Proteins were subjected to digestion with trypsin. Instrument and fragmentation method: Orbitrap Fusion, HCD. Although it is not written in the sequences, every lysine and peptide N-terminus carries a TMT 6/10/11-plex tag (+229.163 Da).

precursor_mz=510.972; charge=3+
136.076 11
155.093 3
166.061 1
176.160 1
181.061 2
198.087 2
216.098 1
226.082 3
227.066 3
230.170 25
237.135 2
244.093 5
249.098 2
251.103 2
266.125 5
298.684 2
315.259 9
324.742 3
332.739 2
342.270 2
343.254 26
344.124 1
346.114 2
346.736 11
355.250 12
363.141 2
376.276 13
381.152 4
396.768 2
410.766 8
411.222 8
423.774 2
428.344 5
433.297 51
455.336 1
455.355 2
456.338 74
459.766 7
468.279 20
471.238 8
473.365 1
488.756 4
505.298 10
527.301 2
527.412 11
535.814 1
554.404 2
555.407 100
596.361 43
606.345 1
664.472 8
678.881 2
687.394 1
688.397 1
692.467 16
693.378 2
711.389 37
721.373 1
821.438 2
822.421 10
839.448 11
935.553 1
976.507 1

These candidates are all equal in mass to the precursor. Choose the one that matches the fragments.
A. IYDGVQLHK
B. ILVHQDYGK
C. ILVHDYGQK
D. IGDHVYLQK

B fits best.

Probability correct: 0.99
Assignments: 136.08 (immonium Y), 216.10 (int QD-CO), 230.17 (whole tag), 237.14 (int VH), 244.09 (int QD), 266.13 (int HQ), 298.68 (y3^2+), 315.26 (a1), 343.25 (b1), 346.74 (b4^2+), 376.28 (y1), 381.15 (int HQD), 410.77 (b5^2+), 411.22 (y5-H2O^2+), 428.34 (a2), 433.30 (y2), 456.34 (b2), 459.77 (b6-NH3^2+), 468.28 (b6^2+), 488.76 (y6^2+), 505.30 (parent-NH3^3+), 527.41 (a3), 555.41 (b3), 596.36 (y3), 664.47 (a4), 692.47 (b4), 693.38 (y4-H2O), 711.39 (y4), 821.44 (y5-H2O), 822.42 (y5-NH3), 839.45 (y5), 935.55 (b6), 976.51 (y6)